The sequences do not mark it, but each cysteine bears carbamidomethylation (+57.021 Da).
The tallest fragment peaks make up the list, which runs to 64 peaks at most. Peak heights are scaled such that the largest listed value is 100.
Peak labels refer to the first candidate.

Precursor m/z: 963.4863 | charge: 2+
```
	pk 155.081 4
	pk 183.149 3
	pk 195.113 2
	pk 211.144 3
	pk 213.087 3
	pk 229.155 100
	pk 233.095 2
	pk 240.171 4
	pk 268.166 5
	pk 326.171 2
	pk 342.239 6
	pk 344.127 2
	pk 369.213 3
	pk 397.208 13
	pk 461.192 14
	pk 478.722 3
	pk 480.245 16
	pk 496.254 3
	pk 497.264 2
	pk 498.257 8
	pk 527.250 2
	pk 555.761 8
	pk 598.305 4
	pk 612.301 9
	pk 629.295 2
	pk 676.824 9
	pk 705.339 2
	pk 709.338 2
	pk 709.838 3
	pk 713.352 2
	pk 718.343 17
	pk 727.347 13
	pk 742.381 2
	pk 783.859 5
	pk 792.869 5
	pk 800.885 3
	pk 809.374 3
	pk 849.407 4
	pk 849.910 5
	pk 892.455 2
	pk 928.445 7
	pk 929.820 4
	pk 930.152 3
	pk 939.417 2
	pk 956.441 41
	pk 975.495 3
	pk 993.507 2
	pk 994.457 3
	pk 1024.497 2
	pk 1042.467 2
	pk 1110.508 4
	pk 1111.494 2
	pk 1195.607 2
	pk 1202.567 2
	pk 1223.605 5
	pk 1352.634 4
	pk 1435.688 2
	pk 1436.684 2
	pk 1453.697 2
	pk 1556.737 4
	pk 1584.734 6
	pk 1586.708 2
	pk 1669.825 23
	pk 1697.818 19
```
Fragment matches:
229.155: y2 +PL
342.239: y3 +L
461.192: b4
809.374: b8
956.441: b9 +F
478.722: b9++
527.250: b10++ +P
1110.508: b11 +G
555.761: b11++
1223.605: b12 +L
612.301: b12++
1352.634: b13 +E
676.824: b13++
1453.697: b14 +T
727.347: b14++
1584.734: b15 +M
792.869: b15++
1697.818: b16 +L
849.407: b16++
211.144: y2-H2O
939.417: b9-NH3
1435.688: b14-H2O
718.343: b14-H2O++
783.859: b15-H2O++
928.445: a9
1195.607: a12
1556.737: a15
1669.825: a16
155.081: int PG
195.113: int PP
233.095: int TM
268.166: int PGL
397.208: int PGLE
496.254: int PPPGF
498.257: int PGLET
629.295: int PGLETM
849.910: b16++ 13C
1436.684: b14-H2O 13C
What it could be:
#1 CGSRPPPGFPGLETMLPL (confidence 99%)
Theoretical neutral mass: 1924.9539 Da
Error: +2.1 ppm
Matched intensity: 83%
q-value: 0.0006

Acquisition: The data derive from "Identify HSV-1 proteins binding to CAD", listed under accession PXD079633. Species of origin: Homo sapiens. Conditions of this sample: strain: HEK293T; material: cell lysate; genotype: overexpression of Flag-tagged CAD; treatment: HSV-1 infection. The proteins were cleaved with trypsin. Acquisition details: instrument Q Exactive, fragmentation HCD.